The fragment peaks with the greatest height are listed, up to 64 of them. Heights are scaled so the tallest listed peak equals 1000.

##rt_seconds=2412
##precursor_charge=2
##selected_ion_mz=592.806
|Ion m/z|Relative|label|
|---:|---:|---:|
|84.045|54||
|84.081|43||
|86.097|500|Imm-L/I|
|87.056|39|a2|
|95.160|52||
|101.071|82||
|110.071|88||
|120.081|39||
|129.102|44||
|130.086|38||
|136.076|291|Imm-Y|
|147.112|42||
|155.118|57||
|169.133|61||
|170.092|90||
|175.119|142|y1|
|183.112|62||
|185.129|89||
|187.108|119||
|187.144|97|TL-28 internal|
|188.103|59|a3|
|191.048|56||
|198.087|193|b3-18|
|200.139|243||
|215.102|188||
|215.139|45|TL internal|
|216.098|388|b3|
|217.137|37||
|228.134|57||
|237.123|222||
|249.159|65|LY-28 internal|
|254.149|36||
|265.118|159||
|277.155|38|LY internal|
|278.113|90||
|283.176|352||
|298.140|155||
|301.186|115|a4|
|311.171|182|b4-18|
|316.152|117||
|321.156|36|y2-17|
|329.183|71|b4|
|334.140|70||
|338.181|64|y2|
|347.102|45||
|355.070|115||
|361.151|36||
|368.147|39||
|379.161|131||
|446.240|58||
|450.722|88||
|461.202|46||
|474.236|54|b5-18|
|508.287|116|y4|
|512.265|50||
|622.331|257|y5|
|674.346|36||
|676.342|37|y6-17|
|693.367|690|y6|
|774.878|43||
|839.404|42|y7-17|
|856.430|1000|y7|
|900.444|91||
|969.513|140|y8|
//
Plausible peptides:
1) GGTLYANGLYR (prob. 99%)
Chemical formula: C53H81N15O16; Cleavages seen: 7 of 10; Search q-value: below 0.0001; Protein: Glycine oxidase (Pden_0041, A1AY14); Residues: 284-294; Neutral mass: 1183.597 Da; Order not shown by the fragments: G1-T3, G8-L9

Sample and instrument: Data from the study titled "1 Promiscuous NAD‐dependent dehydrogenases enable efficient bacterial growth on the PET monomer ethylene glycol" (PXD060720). The biological source of the sample is Paracoccus denitrificans SD1. Recorded for this sample: material: cells. The digest was prepared with trypsin. Acquired on Orbitrap Exploris 480 with HCD.